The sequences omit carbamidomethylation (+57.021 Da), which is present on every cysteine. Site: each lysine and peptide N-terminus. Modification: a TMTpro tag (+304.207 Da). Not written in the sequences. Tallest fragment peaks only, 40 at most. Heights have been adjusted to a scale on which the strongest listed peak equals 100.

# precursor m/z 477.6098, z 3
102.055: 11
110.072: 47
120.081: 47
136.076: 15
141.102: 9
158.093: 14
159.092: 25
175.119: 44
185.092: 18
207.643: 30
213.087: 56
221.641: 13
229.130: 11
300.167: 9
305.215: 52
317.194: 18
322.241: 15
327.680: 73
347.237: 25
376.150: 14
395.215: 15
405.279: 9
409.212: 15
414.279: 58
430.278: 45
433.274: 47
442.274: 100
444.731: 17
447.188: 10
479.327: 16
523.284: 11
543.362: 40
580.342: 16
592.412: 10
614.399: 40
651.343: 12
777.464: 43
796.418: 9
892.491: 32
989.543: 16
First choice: HPDYAILAAR
Confidence: 0.99
Modifications: only the fixed ones
Elemental formula: C59[13C]7H104N16[15N]2O17
Precursor error: +5.1 ppm
Share of listed intensity explained: 72%
Species: Homo sapiens
Measured neutral mass: 1429.808 Da
Peak identities:
mz,ion
110.07,Imm-H
136.08,Imm-Y
158.09,y1-17
175.12,y1
185.09,PD-28 internal
213.09,PD internal
221.64,b1^2+
229.13,y2-17
300.17,y3-17
305.22,whole tag
317.19,y3
327.68,b3^2+
376.15,PDY internal
409.21,b4^2+
414.28,a1
430.28,y4
442.27,b1
444.73,b5^2+
447.19,PDYA internal
543.36,y5
614.40,y6
777.46,y7
892.49,y8
989.54,y9

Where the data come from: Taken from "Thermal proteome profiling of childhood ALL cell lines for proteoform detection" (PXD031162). Source species: Homo sapiens. Experimental condition: material: cells; health: childhood B cell precursor acute lymphoblastic leukemia; extract: soluble protein after heat treatment; fraction: 55. Digestion of the proteins employed trypsin. Setup: Q Exactive HF, HCD.